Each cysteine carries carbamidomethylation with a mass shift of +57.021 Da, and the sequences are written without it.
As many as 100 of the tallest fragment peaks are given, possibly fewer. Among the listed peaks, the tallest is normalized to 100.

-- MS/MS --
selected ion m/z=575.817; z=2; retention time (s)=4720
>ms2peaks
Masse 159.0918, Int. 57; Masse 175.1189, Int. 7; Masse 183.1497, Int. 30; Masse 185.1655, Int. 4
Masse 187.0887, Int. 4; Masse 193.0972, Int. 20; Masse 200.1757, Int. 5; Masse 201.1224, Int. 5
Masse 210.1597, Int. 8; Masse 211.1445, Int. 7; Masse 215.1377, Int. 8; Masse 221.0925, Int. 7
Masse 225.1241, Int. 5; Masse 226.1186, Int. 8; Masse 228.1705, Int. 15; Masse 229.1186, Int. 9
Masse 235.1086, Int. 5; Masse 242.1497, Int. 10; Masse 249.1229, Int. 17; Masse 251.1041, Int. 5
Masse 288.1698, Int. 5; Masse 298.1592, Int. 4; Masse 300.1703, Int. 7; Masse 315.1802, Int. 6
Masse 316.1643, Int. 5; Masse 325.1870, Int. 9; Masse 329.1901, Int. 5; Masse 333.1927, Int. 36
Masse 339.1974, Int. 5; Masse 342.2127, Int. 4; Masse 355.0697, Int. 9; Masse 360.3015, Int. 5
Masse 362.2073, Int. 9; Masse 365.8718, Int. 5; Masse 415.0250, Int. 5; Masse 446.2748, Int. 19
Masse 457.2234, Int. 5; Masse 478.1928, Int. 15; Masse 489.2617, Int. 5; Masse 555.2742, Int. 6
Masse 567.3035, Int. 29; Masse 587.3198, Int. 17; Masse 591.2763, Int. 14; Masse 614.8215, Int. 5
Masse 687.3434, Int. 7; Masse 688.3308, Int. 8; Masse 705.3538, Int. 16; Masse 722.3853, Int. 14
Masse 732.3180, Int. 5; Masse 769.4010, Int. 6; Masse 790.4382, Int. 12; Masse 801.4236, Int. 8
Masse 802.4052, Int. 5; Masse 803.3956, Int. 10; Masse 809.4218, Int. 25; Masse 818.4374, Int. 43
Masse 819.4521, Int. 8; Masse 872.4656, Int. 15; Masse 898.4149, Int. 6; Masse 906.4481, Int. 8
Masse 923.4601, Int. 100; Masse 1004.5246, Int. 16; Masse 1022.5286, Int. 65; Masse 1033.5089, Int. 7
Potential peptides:
1. KVNSFELWK 99%
Molecular formula: C55H83N13O14
Matched intensity: 61%
Bonds covered: 7 of 8
Species: Aquifex aeolicus
Neutral mass: 1149.619 Da
Residues whose order the peaks leave open: F5-E6
Assignments:
* 159.0918 = imm W
* 200.1757 = a2+
* 210.1597 = b2-H2O+
* 211.1445 = b2-NH3+
* 228.1705 = b2+
* 235.1086 = internal SF
* 300.1703 = internal LW
* 315.1802 = y2-H2O+
* 316.1643 = y2-NH3+
* 325.1870 = b3-NH3+
* 333.1927 = y2+
* 342.2127 = b3+
* 446.2748 = y3+
* 478.1928 = internal NSFE
* 567.3035 = precursor-NH3++
* 687.3434 = b6-H2O+
* 688.3308 = b6-NH3+
* 705.3538 = b6+
* 722.3853 = y5+
* 809.4218 = y6+
* 818.4374 = b7+
* 923.4601 = y7+
* 1004.5246 = b8+
* 1022.5286 = y8+

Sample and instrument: Sample: Aquifex aeolicus. Recorded for this sample: strain: VF5; material: cells; medium: SME mineral medium with H2/CO2 and thiosulfate; time: late exponential phase; extract: soluble fraction. Proteolysis: trypsin. These are HCD spectra acquired on Q Exactive.